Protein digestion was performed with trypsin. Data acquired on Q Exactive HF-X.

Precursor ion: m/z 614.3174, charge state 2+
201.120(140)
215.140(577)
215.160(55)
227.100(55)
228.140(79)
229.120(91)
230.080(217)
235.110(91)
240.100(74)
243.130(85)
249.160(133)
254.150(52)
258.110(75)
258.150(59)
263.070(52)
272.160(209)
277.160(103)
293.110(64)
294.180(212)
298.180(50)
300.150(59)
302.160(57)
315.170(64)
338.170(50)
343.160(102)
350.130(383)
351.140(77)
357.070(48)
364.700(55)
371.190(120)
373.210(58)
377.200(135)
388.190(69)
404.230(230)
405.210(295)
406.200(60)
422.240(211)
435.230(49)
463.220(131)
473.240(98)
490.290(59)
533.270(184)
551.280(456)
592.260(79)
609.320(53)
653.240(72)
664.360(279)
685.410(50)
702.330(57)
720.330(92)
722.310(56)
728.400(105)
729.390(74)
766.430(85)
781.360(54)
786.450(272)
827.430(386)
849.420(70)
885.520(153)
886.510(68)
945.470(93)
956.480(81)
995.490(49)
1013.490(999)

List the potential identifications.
{"TLGEYIEQFK": "99%"}

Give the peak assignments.
294.180 -> y2; 422.240 -> y3; 551.280 -> y4; 664.360 -> y5; 827.430 -> y6; 956.480 -> y7; 1013.490 -> y8; 215.140 -> b2; 272.160 -> b3; 404.230 -> y3-H2O; 405.210 -> y3-NH3; 533.270 -> y4-H2O; 995.490 -> y8-H2O; 254.150 -> b3-H2O; 258.110 -> internal EQ; 293.110 -> internal EY; 371.190 -> internal IEQ; 463.220 -> internal LGEY

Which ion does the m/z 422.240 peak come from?
The ion at m/z 422.240 is y3, corresponding to the last 3 residues (QFK), charge 1+.

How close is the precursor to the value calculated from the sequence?
Computed m/z 614.3164, giving +1.6 ppm error.

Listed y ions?
y2, y3, y4, y5, y6, y7 and y8.

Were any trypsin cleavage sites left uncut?
It has none.